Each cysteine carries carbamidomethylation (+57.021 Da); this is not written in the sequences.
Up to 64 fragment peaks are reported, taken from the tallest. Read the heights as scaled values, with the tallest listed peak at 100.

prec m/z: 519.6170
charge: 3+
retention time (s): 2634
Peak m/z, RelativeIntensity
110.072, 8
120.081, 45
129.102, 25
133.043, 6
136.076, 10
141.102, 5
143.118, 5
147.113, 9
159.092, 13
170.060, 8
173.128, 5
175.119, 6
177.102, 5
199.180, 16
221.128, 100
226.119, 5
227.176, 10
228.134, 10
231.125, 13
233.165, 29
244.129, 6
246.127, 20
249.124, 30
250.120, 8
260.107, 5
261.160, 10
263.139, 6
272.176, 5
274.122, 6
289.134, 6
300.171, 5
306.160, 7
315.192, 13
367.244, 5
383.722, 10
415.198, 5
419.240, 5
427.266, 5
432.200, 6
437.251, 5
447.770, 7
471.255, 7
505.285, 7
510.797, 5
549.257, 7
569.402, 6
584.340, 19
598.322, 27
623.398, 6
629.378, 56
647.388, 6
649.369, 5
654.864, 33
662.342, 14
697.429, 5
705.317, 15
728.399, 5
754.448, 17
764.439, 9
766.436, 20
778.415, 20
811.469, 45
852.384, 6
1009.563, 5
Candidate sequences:
1. TFLWDKHPIRPF (0.99)
Modifications: none
Elemental formula: C77H109N19O16
Calculated monoisotopic mass: 1555.8300 Da
Intensity explained: 53%
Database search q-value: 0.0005
Measured neutral mass: 1555.829 Da
Fragment ions: H immonium = 110.072, F immonium = 120.081, W immonium = 159.092, a2 = 221.128, int FL-CO = 233.165, int DK = 244.129, b2 = 249.124, int FL = 261.160, y2 = 263.139, int LW-CO = 272.176, int LW = 300.171, y5++ = 315.192, int PIR = 367.244, y6++ = 383.722, int LWD = 415.198, y3 = 419.240, y7++ = 447.770, y8++ = 505.285, y9++ = 598.322, y5 = 629.378, y10++ = 654.864, y11++ = 728.399, y6 = 766.436, y8 = 1009.563

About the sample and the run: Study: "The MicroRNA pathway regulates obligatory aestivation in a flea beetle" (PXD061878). organism=Psylliodes chrysocephalus. Sample conditions: material: whole body, adult females (pool of 4). Proteolysis was carried out with trypsin. Instrument: Q Exactive (fragmentation by HCD).